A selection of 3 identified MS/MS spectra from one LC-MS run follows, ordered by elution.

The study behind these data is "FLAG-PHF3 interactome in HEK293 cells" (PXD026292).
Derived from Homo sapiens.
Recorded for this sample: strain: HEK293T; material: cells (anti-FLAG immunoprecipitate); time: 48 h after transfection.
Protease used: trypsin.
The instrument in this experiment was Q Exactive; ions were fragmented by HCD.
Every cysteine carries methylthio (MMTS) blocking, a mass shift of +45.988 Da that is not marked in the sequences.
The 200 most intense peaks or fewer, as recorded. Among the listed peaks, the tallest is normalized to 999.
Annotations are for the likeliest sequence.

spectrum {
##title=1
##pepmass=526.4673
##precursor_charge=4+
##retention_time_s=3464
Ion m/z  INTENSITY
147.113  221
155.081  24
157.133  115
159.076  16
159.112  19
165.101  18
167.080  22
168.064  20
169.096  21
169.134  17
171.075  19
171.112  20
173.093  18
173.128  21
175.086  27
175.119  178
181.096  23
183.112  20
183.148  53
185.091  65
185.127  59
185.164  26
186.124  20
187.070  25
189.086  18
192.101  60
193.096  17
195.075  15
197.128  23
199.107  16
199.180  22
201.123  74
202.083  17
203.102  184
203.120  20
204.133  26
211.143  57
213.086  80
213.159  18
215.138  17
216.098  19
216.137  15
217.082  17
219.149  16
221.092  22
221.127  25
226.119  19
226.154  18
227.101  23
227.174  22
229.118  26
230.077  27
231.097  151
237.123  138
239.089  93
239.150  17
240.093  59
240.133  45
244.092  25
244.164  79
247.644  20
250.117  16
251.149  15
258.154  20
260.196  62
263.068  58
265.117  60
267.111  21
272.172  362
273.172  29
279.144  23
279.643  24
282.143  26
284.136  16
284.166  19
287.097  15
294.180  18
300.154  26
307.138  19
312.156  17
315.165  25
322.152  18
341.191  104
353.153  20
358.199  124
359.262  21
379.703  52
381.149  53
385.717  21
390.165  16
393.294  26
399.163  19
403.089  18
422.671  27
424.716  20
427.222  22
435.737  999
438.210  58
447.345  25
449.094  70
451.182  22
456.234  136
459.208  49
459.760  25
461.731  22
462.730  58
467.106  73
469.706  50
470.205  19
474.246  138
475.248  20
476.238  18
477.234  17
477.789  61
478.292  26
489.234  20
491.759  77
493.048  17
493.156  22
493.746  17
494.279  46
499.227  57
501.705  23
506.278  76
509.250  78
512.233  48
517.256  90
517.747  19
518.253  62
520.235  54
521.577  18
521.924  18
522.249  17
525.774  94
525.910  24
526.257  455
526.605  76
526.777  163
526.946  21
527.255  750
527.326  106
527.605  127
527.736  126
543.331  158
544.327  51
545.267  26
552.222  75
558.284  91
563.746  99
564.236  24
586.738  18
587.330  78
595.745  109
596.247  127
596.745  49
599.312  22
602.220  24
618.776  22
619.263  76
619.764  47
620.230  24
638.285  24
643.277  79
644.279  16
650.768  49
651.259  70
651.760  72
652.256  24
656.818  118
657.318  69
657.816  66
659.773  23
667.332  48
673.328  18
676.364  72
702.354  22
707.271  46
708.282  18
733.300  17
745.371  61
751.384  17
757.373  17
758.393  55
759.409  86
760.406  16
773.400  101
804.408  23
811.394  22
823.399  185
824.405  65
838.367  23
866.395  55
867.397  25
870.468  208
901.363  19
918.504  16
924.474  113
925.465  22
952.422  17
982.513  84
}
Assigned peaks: 175.119 = y1; 596.247 = y10(2+) M+1; 595.745 = y10(2+); 563.746 = y10-CH4SO(2+); 558.284 = y4; 643.277 = y5-CH4SO; 552.222 = y9(2+); 651.760 = y11-NH3(2+) M+1; 651.259 = y11-NH3(2+); 469.706 = y8-CH4SO(2+); 650.768 = y11-H2O(2+); 459.208 = y3; 596.745 = y10(2+) M+2; 494.279 = y4-CH4SO; 707.271 = y5; 422.671 = y6(2+); 620.230 = b7-H2O; 652.256 = y11-NH3(2+) M+2; 279.643 = y4(2+); 659.773 = y11(2+); 501.705 = y8(2+); 221.092 = b2; 451.182 = y7(2+); 247.644 = y4-CH4SO(2+); 258.154 = y2-CH4SO; 901.363 = y7; 470.205 = y8-CH4SO(2+) M+1; 322.152 = y2; 586.738 = y10-H2O(2+); 733.300 = y12(2+); 193.096 = a2; 644.279 = y5-CH4SO M+1
Top candidate: YGDGGSTFQSTTGHCVHM[Oxidation]R, 90%
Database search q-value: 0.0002
Protein's organism: Homo sapiens

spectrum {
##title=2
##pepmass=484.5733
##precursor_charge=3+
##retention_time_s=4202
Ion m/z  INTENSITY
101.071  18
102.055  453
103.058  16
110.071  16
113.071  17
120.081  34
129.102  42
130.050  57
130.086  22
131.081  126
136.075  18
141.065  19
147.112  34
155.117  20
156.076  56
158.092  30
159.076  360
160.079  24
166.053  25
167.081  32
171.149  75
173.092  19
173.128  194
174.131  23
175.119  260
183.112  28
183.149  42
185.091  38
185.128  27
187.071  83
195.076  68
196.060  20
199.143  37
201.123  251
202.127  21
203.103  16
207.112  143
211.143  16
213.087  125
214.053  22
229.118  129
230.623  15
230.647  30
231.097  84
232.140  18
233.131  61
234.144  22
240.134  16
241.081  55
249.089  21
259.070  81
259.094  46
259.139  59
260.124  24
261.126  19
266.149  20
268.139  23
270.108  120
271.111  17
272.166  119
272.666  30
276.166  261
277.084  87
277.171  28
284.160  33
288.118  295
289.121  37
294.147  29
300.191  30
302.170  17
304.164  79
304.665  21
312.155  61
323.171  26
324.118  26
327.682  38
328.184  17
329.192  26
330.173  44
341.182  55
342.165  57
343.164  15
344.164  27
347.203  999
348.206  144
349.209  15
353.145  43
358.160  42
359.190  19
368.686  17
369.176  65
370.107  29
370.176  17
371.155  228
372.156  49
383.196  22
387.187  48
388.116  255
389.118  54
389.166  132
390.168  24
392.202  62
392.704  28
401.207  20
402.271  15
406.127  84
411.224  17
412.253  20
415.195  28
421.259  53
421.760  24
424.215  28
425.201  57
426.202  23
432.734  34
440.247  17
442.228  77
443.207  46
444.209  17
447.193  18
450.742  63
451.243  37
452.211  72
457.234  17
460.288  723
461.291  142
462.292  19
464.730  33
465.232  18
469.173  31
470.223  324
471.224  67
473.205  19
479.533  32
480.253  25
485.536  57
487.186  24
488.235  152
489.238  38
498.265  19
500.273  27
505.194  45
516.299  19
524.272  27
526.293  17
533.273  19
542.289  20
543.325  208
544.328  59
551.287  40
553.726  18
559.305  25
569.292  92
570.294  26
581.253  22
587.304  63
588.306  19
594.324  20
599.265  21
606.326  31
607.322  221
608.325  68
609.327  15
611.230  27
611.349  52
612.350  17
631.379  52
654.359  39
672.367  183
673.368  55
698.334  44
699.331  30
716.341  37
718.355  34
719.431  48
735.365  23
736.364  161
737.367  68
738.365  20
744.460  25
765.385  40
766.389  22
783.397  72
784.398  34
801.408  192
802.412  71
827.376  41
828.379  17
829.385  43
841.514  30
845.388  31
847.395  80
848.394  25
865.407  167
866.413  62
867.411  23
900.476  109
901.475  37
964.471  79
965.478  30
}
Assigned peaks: 347.203 = y3; 460.288 = y4; 102.055 = immonium E; 159.076 = b2; 470.223 = b5-H2O; 288.118 = b3; 276.166 = y2; 175.119 = y1; 388.116 = internal-EEM[Oxidation]-H2O; 201.123 = internal-TV; 371.155 = b4-H2O; 607.322 = y5; 543.325 = y5-CH4SO; 173.128 = internal-TV-CO; 801.408 = y7-CH4SO; 672.367 = y6-CH4SO; 865.407 = y7; 736.364 = y6; 488.235 = b5; 348.206 = y3 M+1; 461.291 = y4 M+1; 389.166 = b4; 229.118 = internal-VE; 131.081 = a2; 213.087 = internal-ET-H2O; 270.108 = b3-H2O; 272.166 = y5-CH4SO(2+); 900.476 = y8-CH4SO; 569.292 = b6-H2O; 277.084 = internal-EM[Oxidation]; 231.097 = internal-ET; 406.127 = internal-EEM[Oxidation]; 187.071 = internal-GE; 847.395 = y7-H2O; 964.471 = y8; 304.164 = y5(2+); 171.149 = internal-VV-CO; 802.412 = y7-CH4SO M+1; 608.325 = y5 M+1; 737.367 = y6 M+1; 471.224 = b5-H2O M+1; 587.304 = b6; 866.413 = y7 M+1; 233.131 = internal-M[Oxidation]I-CO; 544.328 = y5-CH4SO M+1; 259.139 = y2-NH3; 673.368 = y6-CH4SO M+1; 241.081 = internal-EE-H2O; 389.118 = internal-EEM[Oxidation]-H2O M+1; 372.156 = internal-EM[Oxidation]I-H2O; 387.187 = internal-GETV; 259.094 = internal-EE; 505.194 = internal-VEEM[Oxidation]; 330.173 = y3-NH3; 698.334 = b7-H2O; 358.160 = internal-VEE; 827.376 = b8-H2O; 489.238 = b5 M+1; 199.143 = internal-VV; 716.341 = b7; 901.475 = y8-CH4SO M+1; 289.121 = b3 M+1; 718.355 = y6-H2O; 845.388 = b8; 300.191 = internal-TVV; 965.478 = y8 M+1; 158.092 = y1-NH3; 230.647 = y4(2+); 272.666 = y5-CH4SO(2+) M+1; 183.112 = internal-TV-H2O; 277.171 = y2 M+1; 185.128 = internal-IA; 570.294 = b6-H2O M+1; 329.192 = y3-H2O; 848.394 = y7-H2O M+1; 559.305 = a6; 260.124 = a3; 160.079 = b2 M+1; 390.168 = internal-EM[Oxidation]I; 174.131 = internal-TV-CO M+1; 867.411 = y7 M+2; 249.089 = internal-EM[Oxidation]-CO; 304.665 = y5(2+) M+1; 202.127 = internal-TV M+1; 738.365 = y6 M+2; 141.065 = b2-H2O; 173.092 = internal-AT; 261.126 = internal-M[Oxidation]I; 462.292 = y4 M+2; 588.306 = b6 M+1; 828.379 = b8-H2O M+1; 328.184 = internal-VVE; 368.686 = y6(2+); 271.111 = b3-H2O M+1; 103.058 = immonium E M+1; 203.103 = internal-ET-CO; 609.327 = y5 M+2; 349.209 = y3 M+2
Top candidate: TGETVVEEM[Oxidation]IATR, 99%
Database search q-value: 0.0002
Protein's organism: Homo sapiens

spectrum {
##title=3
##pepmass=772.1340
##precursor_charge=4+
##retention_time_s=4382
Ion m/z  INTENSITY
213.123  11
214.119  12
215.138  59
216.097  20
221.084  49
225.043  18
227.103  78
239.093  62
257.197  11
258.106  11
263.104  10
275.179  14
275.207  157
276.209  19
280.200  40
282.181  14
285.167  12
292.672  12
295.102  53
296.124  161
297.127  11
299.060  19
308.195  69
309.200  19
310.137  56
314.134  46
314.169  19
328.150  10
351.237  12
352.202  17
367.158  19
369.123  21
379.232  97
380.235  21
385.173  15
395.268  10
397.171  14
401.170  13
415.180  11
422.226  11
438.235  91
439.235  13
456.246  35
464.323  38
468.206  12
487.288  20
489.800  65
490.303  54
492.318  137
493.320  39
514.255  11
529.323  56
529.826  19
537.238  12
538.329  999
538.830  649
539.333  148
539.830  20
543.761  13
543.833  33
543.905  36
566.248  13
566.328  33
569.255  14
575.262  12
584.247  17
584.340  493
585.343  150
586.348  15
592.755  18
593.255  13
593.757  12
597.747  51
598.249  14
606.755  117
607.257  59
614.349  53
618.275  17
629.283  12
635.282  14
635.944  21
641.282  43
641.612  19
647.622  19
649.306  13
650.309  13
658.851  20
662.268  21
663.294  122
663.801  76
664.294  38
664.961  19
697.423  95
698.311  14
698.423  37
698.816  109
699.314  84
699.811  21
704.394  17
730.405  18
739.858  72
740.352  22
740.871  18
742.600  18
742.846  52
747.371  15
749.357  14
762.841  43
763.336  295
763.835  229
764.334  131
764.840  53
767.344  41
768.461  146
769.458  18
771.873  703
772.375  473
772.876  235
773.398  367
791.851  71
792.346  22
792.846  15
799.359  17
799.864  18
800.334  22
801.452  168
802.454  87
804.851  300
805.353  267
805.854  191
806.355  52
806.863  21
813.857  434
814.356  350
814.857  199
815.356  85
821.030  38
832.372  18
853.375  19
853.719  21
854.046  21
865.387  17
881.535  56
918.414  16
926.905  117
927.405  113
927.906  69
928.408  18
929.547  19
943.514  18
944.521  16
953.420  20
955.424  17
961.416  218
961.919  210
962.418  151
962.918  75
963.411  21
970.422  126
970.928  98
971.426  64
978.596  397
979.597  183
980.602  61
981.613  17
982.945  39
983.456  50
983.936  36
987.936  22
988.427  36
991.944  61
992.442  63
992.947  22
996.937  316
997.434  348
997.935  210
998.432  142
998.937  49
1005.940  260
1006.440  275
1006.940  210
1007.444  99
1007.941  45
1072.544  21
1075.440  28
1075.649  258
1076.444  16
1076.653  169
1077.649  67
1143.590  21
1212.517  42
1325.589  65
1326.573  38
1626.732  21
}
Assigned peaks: 538.329 = y10(2+); 538.830 = y10(2+) M+1; 584.340 = y5; 813.857 = b15(2+); 978.596 = y9; 814.356 = b15(2+) M+1; 997.434 = b19-H2O(2+) M+1; 996.937 = b19-H2O(2+); 804.851 = b15-H2O(2+); 763.336 = b14(2+); 1006.440 = b19(2+) M+1; 805.353 = b15-H2O(2+) M+1; 1005.940 = b19(2+); 1075.649 = y10; 763.835 = b14(2+) M+1; 961.416 = b18-H2O(2+); 1006.940 = b19(2+) M+2; 961.919 = b18-H2O(2+) M+1; 997.935 = b19-H2O(2+) M+2; 814.857 = b15(2+) M+2; 805.854 = b15-H2O(2+) M+2; 979.597 = y9 M+1; 1076.653 = y10 M+1; 296.124 = internal-PES-H2O; 275.207 = y2; 962.418 = b18-H2O(2+) M+2; 585.343 = y5 M+1; 539.333 = y10(2+) M+2; 768.461 = y7; 998.432 = b19-H2O(2+) M+3; 492.318 = internal-PPIAL; 764.334 = b14(2+) M+2; 970.422 = b18(2+); 663.294 = b12(2+); 926.905 = b17(2+); 606.755 = b11(2+); 927.405 = b17(2+) M+1; 698.816 = b13(2+); 1007.444 = b19(2+) M+3; 970.928 = b18(2+) M+1; 379.232 = internal-APPI; 697.423 = y6; 438.235 = internal-PPDK; 815.356 = b15(2+) M+3; 699.314 = b13(2+) M+1; 227.103 = internal-PE; 663.801 = b12(2+) M+1; 962.918 = b18-H2O(2+) M+3; 927.906 = b17(2+) M+2; 308.195 = internal-PPI; 1077.649 = y10 M+2; 1325.589 = b12; 489.800 = y9(2+); 971.426 = b18(2+) M+2; 980.602 = y9 M+2; 607.257 = b11(2+) M+1; 310.137 = internal-PPD; 881.535 = y8; 529.323 = y10-H2O(2+); 490.303 = y9(2+) M+1; 764.840 = b14(2+) M+3; 806.355 = b15-H2O(2+) M+3; 597.747 = b11-H2O(2+); 314.134 = internal-PES; 493.320 = internal-PPIAL M+1; 698.423 = y6 M+1; 566.328 = y5-H2O; 1075.440 = b10; 800.334 = b7; 699.811 = b13(2+) M+2; 1143.590 = y22(2+); 380.235 = internal-APPI M+1; 539.830 = y10(2+) M+3; 487.288 = y4; 314.169 = internal-IAE; 529.826 = y10-H2O(2+) M+1; 309.200 = internal-PPI M+1; 276.209 = y2 M+1; 853.375 = b16-H2O(2+); 769.458 = y7 M+1; 730.405 = y14(2+); 928.408 = b17(2+) M+3; 981.613 = y9 M+3; 618.275 = b17(3+); 1076.444 = b10 M+1; 385.173 = internal-PESA; 586.348 = y5 M+2; 598.249 = b11-H2O(2+) M+1; 282.181 = internal-PIA; 439.235 = internal-PPDK M+1; 285.167 = b2; 575.262 = b16(3+); 292.672 = y5(2+); 422.226 = b3; 297.127 = internal-PES-H2O M+1; 257.197 = y2-H2O; 415.180 = internal-TPES; 328.150 = internal-ETP; 395.268 = internal-PIAL
Top candidate: RQHSACASTSHIAETPESAPPIALPPDKK, 99%
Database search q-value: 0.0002
Protein's organism: Homo sapiens